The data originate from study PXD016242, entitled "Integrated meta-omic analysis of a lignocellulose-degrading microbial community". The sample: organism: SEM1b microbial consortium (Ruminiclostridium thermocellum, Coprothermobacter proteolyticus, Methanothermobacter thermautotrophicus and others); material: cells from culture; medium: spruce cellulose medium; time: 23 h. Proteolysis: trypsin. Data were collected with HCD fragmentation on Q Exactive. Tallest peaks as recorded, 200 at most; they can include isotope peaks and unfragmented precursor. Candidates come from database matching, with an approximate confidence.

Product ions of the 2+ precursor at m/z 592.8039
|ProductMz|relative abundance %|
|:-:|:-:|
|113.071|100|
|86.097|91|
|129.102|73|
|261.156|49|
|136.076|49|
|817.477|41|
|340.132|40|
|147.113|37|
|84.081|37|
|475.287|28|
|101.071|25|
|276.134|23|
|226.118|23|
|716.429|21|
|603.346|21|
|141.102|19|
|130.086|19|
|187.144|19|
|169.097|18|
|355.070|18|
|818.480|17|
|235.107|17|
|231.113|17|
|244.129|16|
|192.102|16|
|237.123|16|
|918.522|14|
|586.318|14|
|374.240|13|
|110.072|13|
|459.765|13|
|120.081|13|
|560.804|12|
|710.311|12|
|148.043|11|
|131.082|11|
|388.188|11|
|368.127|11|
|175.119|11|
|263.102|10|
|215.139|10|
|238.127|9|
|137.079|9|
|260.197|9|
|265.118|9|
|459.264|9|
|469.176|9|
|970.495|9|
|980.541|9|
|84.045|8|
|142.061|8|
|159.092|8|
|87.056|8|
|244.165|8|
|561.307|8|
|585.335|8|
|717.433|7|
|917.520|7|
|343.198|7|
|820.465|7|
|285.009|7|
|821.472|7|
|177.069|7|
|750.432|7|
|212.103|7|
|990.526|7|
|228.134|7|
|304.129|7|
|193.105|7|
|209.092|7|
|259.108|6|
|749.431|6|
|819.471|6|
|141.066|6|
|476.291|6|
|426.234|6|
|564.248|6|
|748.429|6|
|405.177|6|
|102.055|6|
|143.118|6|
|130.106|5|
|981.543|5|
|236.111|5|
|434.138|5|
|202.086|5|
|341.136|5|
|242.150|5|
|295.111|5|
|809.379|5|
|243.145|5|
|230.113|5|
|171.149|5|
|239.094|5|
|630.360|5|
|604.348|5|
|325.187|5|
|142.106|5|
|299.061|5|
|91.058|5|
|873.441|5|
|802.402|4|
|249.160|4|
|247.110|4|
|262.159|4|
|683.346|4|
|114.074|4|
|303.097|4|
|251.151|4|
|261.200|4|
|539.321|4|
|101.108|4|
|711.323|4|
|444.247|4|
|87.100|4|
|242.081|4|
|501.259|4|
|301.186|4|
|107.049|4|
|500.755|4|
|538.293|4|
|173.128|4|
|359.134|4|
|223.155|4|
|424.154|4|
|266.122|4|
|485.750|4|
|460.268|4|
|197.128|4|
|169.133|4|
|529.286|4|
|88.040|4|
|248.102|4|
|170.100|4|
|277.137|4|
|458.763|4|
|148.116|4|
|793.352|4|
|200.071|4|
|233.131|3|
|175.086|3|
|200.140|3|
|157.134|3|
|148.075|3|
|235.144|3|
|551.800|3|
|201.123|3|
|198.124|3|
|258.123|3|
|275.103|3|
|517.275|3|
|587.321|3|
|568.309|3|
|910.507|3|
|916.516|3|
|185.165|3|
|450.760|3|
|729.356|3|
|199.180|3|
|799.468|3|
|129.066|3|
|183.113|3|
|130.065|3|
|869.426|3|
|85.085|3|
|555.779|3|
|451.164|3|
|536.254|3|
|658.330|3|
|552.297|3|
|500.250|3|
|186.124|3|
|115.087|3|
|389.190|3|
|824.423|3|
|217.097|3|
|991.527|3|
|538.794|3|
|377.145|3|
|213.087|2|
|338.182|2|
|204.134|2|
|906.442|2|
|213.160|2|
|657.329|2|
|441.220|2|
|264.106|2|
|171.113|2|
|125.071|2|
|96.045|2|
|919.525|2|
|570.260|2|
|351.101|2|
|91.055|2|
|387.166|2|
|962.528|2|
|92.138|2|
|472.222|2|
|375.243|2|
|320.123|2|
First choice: (cam)-M(ox)YTIQTLNK [90%]
PTMs: carbamidomethylation on the N-terminus and oxidation on M1
Calculated monoisotopic mass: 1183.5907 Da
Intensity explained: 46%
Bonds covered: 8 of 8
From protein: D-3-phosphoglycerate dehydrogenase (Cthe_3035, A3DJV2)
Residues: 1-9
Peak identities: 84.05 [Imm-Q-NH3], 84.08 [Imm-K-NH3], 85.09 [Imm-K-NH3 iso1], 86.10 [Imm-L/I], 87.06 [Imm-N], 87.10 [Imm-L/I iso1], 101.07 [Imm-Q], 101.11 [Imm-K], 129.10 [y1-H2O], 130.09 [y1-NH3], 130.11 [y1-H2O iso1], 136.08 [Imm-Y], 137.08 [Imm-Y iso1], 147.11 [y1], 148.12 [y1 iso1], 177.07 [a1], 243.15 [y2-H2O], 244.13 [y2-NH3], 261.16 [y2], 262.16 [y2 iso1], 304.13 [b2-CH4SO], 325.19 [TIQ-H2O internal], 340.13 [a2], 341.14 [a2 iso1], 343.20 [TIQ internal], 368.13 [b2], 374.24 [y3], 375.24 [y3 iso1], 405.18 [b3-CH4SO], 444.25 [TIQT internal], 451.16 [b3-H2O], 469.18 [b3], 475.29 [y4], 476.29 [y4 iso1], 560.80 [prec-CH4SO(2+)], 561.31 [prec-CH4SO(2+) iso1], 564.25 [b4-H2O], 585.34 [y5-H2O], 586.32 [y5-NH3], 587.32 [y5-NH3 iso1], 603.35 [y5], 604.35 [y5 iso1], 710.31 [b5], 716.43 [y6], 717.43 [y6 iso1], 793.35 [b6-H2O], 799.47 [y7-H2O], 817.48 [y7], 818.48 [y7 iso1], 906.44 [b7-H2O], 962.53 [y8-H2O], 980.54 [y8], 981.54 [y8 iso1]